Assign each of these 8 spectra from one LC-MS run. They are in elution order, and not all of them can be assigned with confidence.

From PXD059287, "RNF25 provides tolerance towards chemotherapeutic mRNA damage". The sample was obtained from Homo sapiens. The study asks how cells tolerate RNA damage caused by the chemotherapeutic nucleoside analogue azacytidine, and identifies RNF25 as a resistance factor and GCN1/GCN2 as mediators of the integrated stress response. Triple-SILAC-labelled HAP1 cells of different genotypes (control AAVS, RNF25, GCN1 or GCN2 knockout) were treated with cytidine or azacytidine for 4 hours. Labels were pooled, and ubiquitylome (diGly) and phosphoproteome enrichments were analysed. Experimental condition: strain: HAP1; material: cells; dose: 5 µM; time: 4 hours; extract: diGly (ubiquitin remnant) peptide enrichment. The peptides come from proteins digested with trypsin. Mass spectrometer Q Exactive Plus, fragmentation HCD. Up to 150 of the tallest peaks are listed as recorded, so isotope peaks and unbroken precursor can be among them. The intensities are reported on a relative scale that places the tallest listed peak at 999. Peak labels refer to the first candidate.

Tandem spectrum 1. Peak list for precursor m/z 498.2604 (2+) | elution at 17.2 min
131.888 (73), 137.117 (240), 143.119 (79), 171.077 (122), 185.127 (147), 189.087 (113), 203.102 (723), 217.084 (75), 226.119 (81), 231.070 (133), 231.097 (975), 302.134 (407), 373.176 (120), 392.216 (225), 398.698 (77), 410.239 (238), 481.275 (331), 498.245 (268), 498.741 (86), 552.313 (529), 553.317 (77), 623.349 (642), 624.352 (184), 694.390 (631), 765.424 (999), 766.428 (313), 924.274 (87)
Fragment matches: 185.127: y1, 203.102: a2, 226.119: int(PQ), 231.097: b2, 302.134: b3, 373.176: b4, 410.239: y3, 481.275: y4, 552.313: y5, 553.317: y5 iso1, 623.349: y6, 624.352: y6 iso1, 694.390: y7, 765.424: y8, 766.428: y8 iso1
Match: TEAAAAAPQR(+10)
Confidence: 0.99
Modifications: a heavy SILAC label on R10; Formula: C34[13C]6H68N10[15N]4O15; Precursor mass error: -0.9 ppm; Backbone bonds with an ion: 7 of 9; Precursor neutral mass: 994.506 Da; Stretches of unproven order: T1-E2, P8-Q9

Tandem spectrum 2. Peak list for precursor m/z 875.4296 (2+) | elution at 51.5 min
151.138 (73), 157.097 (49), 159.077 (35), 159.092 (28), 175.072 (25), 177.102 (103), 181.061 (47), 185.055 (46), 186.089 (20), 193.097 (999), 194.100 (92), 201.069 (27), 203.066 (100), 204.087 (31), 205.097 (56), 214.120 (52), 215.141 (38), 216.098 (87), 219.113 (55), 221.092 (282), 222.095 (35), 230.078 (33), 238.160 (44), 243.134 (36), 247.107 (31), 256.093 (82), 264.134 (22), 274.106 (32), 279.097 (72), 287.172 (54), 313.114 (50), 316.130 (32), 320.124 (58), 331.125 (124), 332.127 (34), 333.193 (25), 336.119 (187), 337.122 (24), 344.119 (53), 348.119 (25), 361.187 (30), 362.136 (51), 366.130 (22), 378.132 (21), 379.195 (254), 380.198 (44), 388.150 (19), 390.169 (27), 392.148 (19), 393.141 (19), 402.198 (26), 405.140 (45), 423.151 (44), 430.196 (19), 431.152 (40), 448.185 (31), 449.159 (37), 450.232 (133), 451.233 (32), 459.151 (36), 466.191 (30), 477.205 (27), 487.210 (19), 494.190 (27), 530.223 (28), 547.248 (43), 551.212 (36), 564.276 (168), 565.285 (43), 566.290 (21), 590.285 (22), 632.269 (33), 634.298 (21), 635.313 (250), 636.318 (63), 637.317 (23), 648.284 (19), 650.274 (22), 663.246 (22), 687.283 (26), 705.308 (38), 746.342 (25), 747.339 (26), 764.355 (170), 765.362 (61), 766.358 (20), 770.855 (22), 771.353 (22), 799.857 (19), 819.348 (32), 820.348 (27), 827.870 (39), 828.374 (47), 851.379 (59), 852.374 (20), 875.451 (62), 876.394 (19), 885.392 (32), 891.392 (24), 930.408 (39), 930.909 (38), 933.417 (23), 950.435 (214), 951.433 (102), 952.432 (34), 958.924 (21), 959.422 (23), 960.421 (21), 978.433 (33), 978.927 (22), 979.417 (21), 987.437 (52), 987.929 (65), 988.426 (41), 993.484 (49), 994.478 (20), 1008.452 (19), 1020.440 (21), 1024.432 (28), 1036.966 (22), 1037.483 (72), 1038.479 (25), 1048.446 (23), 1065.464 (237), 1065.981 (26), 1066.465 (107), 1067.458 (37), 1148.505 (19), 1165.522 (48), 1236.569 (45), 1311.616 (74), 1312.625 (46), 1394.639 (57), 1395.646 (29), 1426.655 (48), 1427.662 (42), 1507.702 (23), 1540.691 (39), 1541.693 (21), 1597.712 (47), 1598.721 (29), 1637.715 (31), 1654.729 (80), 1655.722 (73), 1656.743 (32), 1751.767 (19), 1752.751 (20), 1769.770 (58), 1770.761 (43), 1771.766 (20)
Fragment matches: 215.141: a2, 238.160: y2, 243.134: b2, 851.379: y7, 933.417: y8-NH3, 950.435: y8, 951.433: y8 iso1, 952.432: y8 iso2, 1020.440: y9-NH3, 1037.483: y9, 1038.479: y9 iso1, 1148.505: y10-NH3, 1165.522: y10, 1236.569: y11, 1394.639: y13, 1395.646: y13 iso1, 1507.702: y14
Match: EILGTAQSVGC[+125.0477]NVDGR[+6.0201]
Confidence: 0.80
Close rivals: other [0.20]
Precursor neutral mass: 1748.845 Da

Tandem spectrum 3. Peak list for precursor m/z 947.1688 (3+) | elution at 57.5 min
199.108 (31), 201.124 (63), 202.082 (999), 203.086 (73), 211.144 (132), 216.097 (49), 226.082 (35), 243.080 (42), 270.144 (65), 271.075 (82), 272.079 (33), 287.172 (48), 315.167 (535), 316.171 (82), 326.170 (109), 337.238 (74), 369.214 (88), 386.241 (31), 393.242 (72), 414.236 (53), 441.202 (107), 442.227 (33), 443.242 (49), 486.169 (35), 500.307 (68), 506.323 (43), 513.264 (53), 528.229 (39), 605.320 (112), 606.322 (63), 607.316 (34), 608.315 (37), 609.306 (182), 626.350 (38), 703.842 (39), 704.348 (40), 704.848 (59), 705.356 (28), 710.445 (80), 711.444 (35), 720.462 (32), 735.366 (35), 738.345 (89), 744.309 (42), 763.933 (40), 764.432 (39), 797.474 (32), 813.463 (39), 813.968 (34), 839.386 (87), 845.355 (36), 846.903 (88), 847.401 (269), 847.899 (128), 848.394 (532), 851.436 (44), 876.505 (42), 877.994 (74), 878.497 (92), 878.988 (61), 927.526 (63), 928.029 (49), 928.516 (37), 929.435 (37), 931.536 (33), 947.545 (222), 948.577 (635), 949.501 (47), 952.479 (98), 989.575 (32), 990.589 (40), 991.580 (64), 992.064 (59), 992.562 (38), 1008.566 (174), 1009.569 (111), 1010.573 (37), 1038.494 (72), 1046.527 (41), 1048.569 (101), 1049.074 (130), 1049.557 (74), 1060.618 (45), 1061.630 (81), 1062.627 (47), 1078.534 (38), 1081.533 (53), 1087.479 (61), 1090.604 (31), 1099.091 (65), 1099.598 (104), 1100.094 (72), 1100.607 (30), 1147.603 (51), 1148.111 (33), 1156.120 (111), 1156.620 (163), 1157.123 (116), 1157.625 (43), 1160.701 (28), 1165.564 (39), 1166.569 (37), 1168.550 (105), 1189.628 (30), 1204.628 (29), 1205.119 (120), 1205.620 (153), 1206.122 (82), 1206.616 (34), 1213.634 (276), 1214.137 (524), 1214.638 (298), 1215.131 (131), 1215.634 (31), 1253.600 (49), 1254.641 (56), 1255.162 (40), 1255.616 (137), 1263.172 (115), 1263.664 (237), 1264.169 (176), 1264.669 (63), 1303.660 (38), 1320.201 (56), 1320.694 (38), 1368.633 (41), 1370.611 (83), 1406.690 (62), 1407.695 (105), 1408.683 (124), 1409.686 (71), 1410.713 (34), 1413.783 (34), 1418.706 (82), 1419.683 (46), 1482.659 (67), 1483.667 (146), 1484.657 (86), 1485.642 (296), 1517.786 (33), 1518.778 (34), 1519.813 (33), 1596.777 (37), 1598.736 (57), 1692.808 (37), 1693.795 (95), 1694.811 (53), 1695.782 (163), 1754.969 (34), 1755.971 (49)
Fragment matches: 202.082: b2, 203.086: b2 iso1, 287.172: a3, 315.167: b3, 316.171: b3 iso1, 337.238: y3, 386.241: a4, 414.236: b4, 442.227: int(NLVD), 500.307: y4, 710.445: y6, 711.444: y6 iso1, 763.933: y13^2, 764.432: y13^2 iso1, 797.474: y7, 813.463: y14^2, 813.968: y14^2 iso1, 877.994: y15^2, 878.497: y15^2 iso1, 927.526: y16^2, 928.029: y16^2 iso1, 1008.566: y9, 1009.569: y9 iso1, 1010.573: y9 iso2, 1048.569: y18^2, 1049.074: y18^2 iso1, 1099.091: y19^2, 1099.598: y19^2 iso1, 1100.094: y19^2 iso2, 1147.603: y20-NH3^2, 1148.111: y20-NH3^2 iso1, 1156.120: y20^2, 1156.620: y20^2 iso1, 1157.123: y20^2 iso2, 1157.625: y20^2 iso3, 1204.628: y21-H2O^2, 1205.119: y21-NH3^2, 1205.620: y21-NH3^2 iso1, 1206.122: y21-NH3^2 iso2, 1206.616: y21-NH3^2 iso3, 1213.634: y21^2, 1214.137: y21^2 iso1, 1214.638: y21^2 iso2, 1215.131: y21^2 iso3, 1254.641: y22-NH3^2, 1263.172: y22^2, 1263.664: y22^2 iso1, 1264.169: y22^2 iso2, 1264.669: y22^2 iso3, 1413.783: y12, 1754.969: y15, 1755.971: y15 iso1
Match: SNLVDNTNQVEVLQR(+6)DPNSPLYSVK(+4)
Confidence: 0.99
Modifications: a heavy SILAC label on R15 and a SILAC label on K25; Formula: C115[13C]6H193[2H]4N35O43; Precursor mass error: +3.1 ppm; Backbone bonds with an ion: 16 of 24; Precursor neutral mass: 2838.485 Da; Stretches of unproven order: S1-N2, N8-Q9, Q14-D16, P17-N18, P20-L21, S23-K25

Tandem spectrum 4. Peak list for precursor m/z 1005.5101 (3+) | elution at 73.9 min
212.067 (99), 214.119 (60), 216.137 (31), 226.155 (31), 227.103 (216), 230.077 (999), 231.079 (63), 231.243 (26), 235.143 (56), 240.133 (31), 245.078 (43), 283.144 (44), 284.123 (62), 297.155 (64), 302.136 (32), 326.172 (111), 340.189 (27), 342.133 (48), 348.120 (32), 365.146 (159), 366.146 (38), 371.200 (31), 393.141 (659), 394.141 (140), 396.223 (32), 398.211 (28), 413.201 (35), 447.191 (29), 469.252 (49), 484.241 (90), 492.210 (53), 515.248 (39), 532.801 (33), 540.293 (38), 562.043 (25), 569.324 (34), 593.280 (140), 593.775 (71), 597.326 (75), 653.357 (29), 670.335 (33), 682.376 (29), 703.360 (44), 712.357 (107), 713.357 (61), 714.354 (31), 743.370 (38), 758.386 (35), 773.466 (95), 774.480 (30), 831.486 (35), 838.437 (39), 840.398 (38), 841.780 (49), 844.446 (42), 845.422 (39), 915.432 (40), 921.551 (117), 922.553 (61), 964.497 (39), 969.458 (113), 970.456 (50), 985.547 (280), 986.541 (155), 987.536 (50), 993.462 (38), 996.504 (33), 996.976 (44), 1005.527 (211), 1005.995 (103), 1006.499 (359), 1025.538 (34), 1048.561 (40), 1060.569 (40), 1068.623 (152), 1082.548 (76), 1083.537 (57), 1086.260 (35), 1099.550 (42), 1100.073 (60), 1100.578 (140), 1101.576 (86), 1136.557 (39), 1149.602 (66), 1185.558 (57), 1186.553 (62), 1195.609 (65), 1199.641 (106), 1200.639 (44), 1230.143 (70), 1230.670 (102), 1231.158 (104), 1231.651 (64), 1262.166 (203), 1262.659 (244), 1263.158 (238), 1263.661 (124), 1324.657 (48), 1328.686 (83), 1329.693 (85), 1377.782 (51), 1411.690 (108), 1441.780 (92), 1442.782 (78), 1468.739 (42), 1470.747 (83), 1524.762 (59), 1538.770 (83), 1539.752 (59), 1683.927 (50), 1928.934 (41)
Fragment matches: 212.067: b2-H2O, 227.103: int(PE), 230.077: b2, 231.079: b2 iso1, 326.172: int(VPE), 365.146: a3, 366.146: a3 iso1, 393.141: b3, 394.141: b3 iso1, 413.201: int(PEVS), 484.241: int(PEVSA), 492.210: b4, 540.293: y4, 597.326: int(PEVSAL), 773.466: y6, 921.551: y8-CH4SO, 922.553: y8-CH4SO iso1, 985.547: y8, 1082.548: y9-H2O, 1083.537: y9-NH3, 1100.578: y9, 1101.576: y9 iso1, 1185.558: b11-H2O, 1186.553: b11-H2O iso1, 1199.641: y10, 1200.639: y10 iso1, 1262.166: y22^2, 1262.659: y22^2 iso1, 1263.158: y22^2 iso2, 1263.661: y22^2 iso3, 1328.686: y11, 1329.693: y11 iso1, 1441.780: y12, 1442.782: y12 iso1
Match: DNYVPEVSALDQEIIEVDPDTK(+4)EM(ox)LK(+4)
Confidence: 0.90
Modifications: a SILAC label on K22, oxidation on M24 and a SILAC label on K26; Formula: C130H200[2H]8N30O49S; Precursor mass error: +5.2 ppm; Backbone bonds with an ion: 10 of 25; Precursor neutral mass: 3013.508 Da; Stretches of unproven order: D1-N2, P5-I14, P19-D20, T21-K22, E23-K26

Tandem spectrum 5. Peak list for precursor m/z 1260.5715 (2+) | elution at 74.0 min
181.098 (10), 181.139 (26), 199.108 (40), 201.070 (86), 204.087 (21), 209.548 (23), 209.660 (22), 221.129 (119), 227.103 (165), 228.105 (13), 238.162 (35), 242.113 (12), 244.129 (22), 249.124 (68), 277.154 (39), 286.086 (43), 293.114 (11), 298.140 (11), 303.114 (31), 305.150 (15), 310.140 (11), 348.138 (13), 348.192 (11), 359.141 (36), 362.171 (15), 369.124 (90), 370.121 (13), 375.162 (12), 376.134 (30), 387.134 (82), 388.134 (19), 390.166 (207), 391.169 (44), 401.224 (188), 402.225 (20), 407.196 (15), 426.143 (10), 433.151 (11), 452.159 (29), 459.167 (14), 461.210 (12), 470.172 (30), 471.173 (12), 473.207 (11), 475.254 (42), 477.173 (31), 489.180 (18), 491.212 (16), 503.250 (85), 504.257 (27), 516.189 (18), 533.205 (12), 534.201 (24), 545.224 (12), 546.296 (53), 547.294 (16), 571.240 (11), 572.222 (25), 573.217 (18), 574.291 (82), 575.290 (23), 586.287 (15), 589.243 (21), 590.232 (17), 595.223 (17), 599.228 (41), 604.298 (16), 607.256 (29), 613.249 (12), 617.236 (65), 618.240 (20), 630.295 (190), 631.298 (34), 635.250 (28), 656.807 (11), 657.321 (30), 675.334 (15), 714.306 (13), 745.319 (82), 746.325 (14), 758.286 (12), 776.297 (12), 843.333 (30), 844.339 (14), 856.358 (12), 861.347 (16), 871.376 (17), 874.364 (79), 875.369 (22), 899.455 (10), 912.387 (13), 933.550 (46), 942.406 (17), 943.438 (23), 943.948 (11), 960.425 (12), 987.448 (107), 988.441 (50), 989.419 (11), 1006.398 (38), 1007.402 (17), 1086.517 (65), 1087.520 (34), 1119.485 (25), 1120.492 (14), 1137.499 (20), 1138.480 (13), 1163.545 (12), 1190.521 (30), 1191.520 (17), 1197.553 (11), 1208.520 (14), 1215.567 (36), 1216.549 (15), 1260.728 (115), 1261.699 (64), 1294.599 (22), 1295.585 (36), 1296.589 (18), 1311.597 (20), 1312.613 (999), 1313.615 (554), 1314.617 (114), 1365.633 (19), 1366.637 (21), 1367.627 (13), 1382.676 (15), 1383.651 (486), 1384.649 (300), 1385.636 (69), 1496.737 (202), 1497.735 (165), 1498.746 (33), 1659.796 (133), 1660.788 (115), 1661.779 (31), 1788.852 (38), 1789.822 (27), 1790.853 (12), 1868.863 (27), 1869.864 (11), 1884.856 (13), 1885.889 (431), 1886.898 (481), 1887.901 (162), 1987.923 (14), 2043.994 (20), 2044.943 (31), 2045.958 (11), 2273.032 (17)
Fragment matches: 181.098: int(TP-H2O), 181.139: y1, 199.108: int(TP), 221.129: a2, 227.103: int(PE), 228.105: int(PE) iso1, 238.162: y2, 249.124: b2, 277.154: int(YL), 286.086: int(C[+125.0477]G), 293.114: int(EY), 298.140: int(APE), 348.138: int(FC[+125.0477]-CO), 348.192: int(YLA), 369.124: int(C[+125.0477]GT-H2O), 376.134: int(FC[+125.0477]), 387.134: int(C[+125.0477]GT), 388.134: int(C[+125.0477]GT) iso1, 390.166: int(PEY), 391.169: int(PEY) iso1, 401.224: y3, 402.225: y3 iso1, 459.167: b3-H2O, 491.212: int(TPEY), 503.250: int(PEYL), 504.257: int(PEYL) iso1, 516.189: b4-H2O, 534.201: b4, 574.291: int(PEYLA), 575.290: int(PEYLA) iso1, 607.256: a5, 617.236: b5-H2O, 618.240: b5-H2O iso1, 630.295: y5, 631.298: y5 iso1, 635.250: b5, 656.807: y11^2, 745.319: y6, 746.325: y6 iso1, 843.333: b7-H2O, 844.339: b7-H2O iso1, 856.358: y7-H2O, 861.347: b7, 874.364: y7, 875.369: y7 iso1, 943.438: y16^2, 987.448: y8, 1006.398: b8-H2O, 1007.402: b8-H2O iso1, 1086.517: y9, 1087.520: y9 iso1, 1119.485: b9-H2O, 1120.492: b9-H2O iso1, 1137.499: b9, 1190.521: b10-H2O, 1191.520: b10-H2O iso1, 1197.553: y10-H2O, 1208.520: b10, 1215.567: y10, 1294.599: y11-H2O, 1295.585: y11-NH3, 1296.589: y11-NH3 iso1, 1312.613: y11, 1313.615: y11 iso1, 1314.617: y11 iso2, 1365.633: y12-H2O, 1366.637: y12-NH3, 1383.651: y12, 1384.649: y12 iso1, 1496.737: y13, 1497.735: y13 iso1, 1498.746: y13 iso2, 1659.796: y14, 1660.788: y14 iso1, 1661.779: y14 iso2, 1788.852: y15, 1868.863: y16-NH3, 1869.864: y16-NH3 iso1, 1885.889: y16, 1886.898: y16 iso1, 1887.901: y16 iso2
Match: TFC[+125.0477]GTPEYLAPEVLEDNDYGR[+6.0201]
Confidence: 0.90
Precursor neutral mass: 2519.128 Da

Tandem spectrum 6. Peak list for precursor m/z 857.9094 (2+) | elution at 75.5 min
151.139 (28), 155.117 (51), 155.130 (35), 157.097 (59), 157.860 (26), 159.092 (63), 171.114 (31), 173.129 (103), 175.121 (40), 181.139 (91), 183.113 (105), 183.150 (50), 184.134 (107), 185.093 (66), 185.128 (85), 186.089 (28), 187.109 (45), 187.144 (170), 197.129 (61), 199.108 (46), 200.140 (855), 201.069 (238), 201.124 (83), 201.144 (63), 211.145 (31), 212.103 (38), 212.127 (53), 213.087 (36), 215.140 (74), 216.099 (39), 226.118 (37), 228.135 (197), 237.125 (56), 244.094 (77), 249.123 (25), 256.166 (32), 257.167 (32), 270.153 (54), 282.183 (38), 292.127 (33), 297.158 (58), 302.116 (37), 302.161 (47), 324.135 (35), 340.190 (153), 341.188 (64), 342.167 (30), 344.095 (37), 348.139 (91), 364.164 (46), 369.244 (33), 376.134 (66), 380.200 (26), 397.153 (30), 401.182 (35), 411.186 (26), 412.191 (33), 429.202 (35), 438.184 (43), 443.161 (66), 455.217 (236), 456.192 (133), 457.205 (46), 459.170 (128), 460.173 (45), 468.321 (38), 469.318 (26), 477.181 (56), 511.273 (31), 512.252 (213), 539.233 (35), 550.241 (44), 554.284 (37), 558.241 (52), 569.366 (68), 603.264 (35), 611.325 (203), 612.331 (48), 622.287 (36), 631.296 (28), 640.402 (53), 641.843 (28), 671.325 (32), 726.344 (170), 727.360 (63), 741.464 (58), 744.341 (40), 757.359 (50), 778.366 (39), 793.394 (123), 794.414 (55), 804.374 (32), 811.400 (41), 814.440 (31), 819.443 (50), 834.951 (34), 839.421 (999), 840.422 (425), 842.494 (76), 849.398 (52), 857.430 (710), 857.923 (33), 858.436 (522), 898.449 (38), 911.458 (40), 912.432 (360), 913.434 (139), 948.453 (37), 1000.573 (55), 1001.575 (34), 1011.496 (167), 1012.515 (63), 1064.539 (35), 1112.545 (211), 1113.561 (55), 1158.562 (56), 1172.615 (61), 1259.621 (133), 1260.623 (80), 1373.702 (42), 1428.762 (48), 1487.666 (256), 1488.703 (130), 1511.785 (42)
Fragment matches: 155.130: y1, 159.092: immonium W, 200.140: a2, 201.144: a2 iso1, 228.135: b2, 270.153: y2, 380.200: y3-H2O, 401.182: int(VWD), 438.184: b3-H2O, 456.192: b3, 459.170: int(C[+125.0477]FT-H2O), 460.173: int(C[+125.0477]FT-H2O) iso1, 477.181: int(C[+125.0477]FT), 512.252: y5, 603.264: b4, 611.325: y6, 612.331: y6 iso1, 726.344: y7, 744.341: y12^2, 849.398: p-NH3^2, 912.432: y8, 913.434: y8 iso1, 1011.496: y9, 1112.545: y10, 1259.621: y11, 1260.623: y11 iso1, 1487.666: y12
Match: NIC[+125.0477]FTVWDVGGQDK[+8.0142]
Confidence: 0.90
Precursor neutral mass: 1713.804 Da

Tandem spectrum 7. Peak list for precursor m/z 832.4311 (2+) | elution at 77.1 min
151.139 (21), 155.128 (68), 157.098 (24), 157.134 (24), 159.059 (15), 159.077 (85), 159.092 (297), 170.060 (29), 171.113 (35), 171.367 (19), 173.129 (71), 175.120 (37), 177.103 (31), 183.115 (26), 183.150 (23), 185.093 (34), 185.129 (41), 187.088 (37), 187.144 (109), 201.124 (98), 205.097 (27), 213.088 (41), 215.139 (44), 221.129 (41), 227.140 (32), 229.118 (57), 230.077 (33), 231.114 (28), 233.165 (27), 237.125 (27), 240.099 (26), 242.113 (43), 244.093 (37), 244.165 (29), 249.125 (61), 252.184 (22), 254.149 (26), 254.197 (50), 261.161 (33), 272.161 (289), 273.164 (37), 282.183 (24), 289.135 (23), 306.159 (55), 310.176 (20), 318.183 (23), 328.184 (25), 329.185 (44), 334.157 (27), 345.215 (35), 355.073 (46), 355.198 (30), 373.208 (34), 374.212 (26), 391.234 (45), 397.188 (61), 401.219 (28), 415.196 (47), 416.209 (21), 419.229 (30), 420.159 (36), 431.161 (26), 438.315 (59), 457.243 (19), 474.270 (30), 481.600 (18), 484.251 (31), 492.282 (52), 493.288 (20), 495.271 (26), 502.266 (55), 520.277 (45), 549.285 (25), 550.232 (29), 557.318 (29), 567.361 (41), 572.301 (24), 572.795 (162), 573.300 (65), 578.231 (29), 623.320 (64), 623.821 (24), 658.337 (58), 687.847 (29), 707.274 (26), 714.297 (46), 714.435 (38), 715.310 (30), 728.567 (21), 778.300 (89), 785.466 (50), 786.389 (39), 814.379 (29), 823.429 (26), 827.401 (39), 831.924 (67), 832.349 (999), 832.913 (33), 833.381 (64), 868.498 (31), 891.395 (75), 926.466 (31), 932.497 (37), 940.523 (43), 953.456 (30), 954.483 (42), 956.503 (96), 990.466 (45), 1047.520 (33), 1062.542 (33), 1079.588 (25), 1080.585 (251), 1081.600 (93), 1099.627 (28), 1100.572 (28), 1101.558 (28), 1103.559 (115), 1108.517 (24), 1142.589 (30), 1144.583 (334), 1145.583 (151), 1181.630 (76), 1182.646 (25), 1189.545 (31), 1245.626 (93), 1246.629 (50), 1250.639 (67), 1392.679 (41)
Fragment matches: 155.128: y1, 159.077: b2, 244.165: a3, 254.149: b3-H2O, 254.197: y2, 272.161: b3, 273.164: b3 iso1, 318.183: int(GLF), 391.234: a4, 401.219: b4-H2O, 419.229: b4, 431.161: int(PDM(ox)A), 438.315: y4, 492.282: a5, 493.288: a5 iso1, 502.266: b5-H2O, 520.277: b5, 567.361: y5, 572.795: y10^2, 573.300: y10^2 iso1, 578.231: int(PDM(ox)AF), 623.320: y11^2, 623.821: y11^2 iso1, 687.847: y12-H2O^2, 707.274: int(PDM(ox)AFE), 714.435: y6, 785.466: y7, 823.429: p-H2O^2, 868.498: y8-CH4SO, 932.497: y8, 1047.520: y9, 1080.585: y10-CH4SO, 1144.583: y10, 1145.583: y10 iso1, 1181.630: y11-CH4SO, 1245.626: y11, 1246.629: y11 iso1
Match: TGLFTPDM(ox)AFEAIVK(+8)
Confidence: 0.99
Modifications: oxidation on M8 and a heavy SILAC label on K15; Formula: C70[13C]6H118N14[15N]2O23S; Precursor mass error: +3.5 ppm; Backbone bonds with an ion: 12 of 14; Precursor neutral mass: 1662.848 Da; Stretches of unproven order: T1-G2, A12-I13

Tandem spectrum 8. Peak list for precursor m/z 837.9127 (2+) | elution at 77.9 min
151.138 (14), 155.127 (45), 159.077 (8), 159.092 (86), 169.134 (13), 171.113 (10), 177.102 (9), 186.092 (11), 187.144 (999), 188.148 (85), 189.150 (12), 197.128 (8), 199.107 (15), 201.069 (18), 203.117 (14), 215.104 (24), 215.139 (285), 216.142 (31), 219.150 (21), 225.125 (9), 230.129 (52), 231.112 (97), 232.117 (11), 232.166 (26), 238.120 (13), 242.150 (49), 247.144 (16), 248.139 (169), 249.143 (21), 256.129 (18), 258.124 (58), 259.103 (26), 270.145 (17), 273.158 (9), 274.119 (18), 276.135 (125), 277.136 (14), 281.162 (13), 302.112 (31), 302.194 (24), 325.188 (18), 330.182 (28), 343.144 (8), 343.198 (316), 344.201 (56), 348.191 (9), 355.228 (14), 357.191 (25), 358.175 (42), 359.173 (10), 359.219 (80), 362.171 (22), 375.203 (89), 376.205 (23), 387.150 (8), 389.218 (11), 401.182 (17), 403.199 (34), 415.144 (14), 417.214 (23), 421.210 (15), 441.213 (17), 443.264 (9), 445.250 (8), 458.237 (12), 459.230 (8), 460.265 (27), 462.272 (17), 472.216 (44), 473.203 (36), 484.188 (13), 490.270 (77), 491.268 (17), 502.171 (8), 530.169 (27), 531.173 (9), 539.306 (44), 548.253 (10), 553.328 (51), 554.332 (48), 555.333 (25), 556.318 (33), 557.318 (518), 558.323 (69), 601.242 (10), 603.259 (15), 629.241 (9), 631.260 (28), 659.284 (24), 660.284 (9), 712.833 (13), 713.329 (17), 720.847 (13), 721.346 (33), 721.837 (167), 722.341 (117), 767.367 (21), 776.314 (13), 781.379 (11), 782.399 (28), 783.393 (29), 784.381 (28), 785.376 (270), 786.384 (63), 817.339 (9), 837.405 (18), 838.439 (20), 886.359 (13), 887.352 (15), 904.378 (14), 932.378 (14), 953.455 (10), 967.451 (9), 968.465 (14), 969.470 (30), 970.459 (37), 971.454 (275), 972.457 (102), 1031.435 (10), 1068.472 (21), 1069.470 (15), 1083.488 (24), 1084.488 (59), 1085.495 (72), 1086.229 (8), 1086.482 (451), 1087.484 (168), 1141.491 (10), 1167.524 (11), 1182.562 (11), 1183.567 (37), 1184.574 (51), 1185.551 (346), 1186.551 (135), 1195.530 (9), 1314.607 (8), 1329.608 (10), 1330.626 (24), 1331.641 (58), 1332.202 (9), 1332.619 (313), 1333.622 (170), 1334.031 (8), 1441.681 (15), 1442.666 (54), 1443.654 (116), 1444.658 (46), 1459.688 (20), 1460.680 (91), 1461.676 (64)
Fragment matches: 155.127: y1, 159.077: int(TG), 159.092: immonium W, 171.113: int(PT-CO), 187.144: a2, 188.148: a2 iso1, 189.150: a2 iso2, 197.128: b2-H2O, 199.107: int(PT), 215.104: int(VD), 215.139: b2, 216.142: b2 iso1, 219.150: int(FV-CO), 238.120: int(PTG-H2O), 242.150: int(IQ), 247.144: int(FV), 248.139: int(QF-CO), 249.143: int(QF-CO) iso1, 256.129: int(PTG), 274.119: int(DW-CO), 276.135: int(QF), 277.136: int(QF) iso1, 302.112: int(DW), 302.194: y2, 325.188: b3-H2O, 343.198: b3, 344.201: b3 iso1, 359.219: y3, 362.171: int(FVD), 375.203: int(QFV), 376.205: int(QFV) iso1, 387.150: int(WC[+125.0477]-CO), 389.218: int(IQF), 401.182: int(VDW), 403.199: int(PTGF), 415.144: int(WC[+125.0477]), 460.265: y4, 462.272: a4, 484.188: int(C[+125.0477]PTG), 490.270: b4, 530.169: int(DWC[+125.0477]), 531.173: int(DWC[+125.0477]) iso1, 539.306: y5-H2O, 548.253: int(FVDW), 557.318: y5, 558.323: y5 iso1, 629.241: int(VDWC[+125.0477]), 721.837: y11-H2O^2, 722.341: y11-H2O^2 iso1, 767.367: y6-H2O, 785.376: y6, 786.384: y6 iso1, 971.454: y7, 972.457: y7 iso1, 1068.472: y8-H2O, 1069.470: y8-H2O iso1, 1086.482: y8, 1087.484: y8 iso1, 1185.551: y9, 1186.551: y9 iso1, 1314.607: y10-H2O, 1332.619: y10, 1333.622: y10 iso1, 1442.666: y11-H2O, 1443.654: y11-NH3, 1444.658: y11-NH3 iso1, 1460.680: y11, 1461.676: y11 iso1
Match: TIQFVDWC[+125.0477]PTGFK[+8.0142]
Confidence: 0.90
Precursor neutral mass: 1673.811 Da